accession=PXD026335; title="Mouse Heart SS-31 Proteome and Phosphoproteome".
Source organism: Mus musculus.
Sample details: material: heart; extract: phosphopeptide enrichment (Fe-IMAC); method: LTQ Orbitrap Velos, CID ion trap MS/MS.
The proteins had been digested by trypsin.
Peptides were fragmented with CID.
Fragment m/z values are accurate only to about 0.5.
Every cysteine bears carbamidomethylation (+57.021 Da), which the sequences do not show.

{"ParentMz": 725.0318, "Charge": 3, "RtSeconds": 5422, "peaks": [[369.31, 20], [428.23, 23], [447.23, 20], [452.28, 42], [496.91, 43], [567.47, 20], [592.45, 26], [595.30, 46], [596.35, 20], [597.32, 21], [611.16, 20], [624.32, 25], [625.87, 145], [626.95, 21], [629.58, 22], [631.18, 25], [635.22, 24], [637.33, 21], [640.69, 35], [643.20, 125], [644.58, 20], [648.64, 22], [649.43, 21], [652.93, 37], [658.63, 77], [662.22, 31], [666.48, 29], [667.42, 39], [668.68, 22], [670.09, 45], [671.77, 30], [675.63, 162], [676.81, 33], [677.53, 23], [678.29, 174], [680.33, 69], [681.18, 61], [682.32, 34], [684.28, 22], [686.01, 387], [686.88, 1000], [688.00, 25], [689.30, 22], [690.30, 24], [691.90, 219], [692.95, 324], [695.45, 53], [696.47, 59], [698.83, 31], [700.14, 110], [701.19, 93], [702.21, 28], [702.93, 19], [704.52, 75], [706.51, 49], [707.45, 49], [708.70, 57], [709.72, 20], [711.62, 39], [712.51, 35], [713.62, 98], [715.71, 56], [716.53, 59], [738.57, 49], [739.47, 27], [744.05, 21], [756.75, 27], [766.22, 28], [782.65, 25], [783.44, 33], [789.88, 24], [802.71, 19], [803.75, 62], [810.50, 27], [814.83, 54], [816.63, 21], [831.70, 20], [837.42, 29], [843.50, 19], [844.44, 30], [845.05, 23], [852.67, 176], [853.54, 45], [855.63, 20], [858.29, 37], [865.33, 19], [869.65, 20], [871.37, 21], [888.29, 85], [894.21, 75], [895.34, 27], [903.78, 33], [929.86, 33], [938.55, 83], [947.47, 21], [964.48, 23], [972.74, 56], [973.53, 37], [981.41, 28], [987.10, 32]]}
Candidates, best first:
- EAPATPSVGVIAVSGEIS[+79.9663]PSPK [80%]
- EAPATPSVGVIAVSGEISPS[+79.9663]PK [15%]
The peaks do not settle the modification site.
Species: Mus musculus
Peaks accounted for, assuming the first: 428.23 y(4) | 595.30 y(5) | 596.35 y(5) 13C | 810.50 b(9) | 837.42 y(7) | 852.67 y(17)(2+) | 938.55 y(19)(2+) | 981.41 y(9)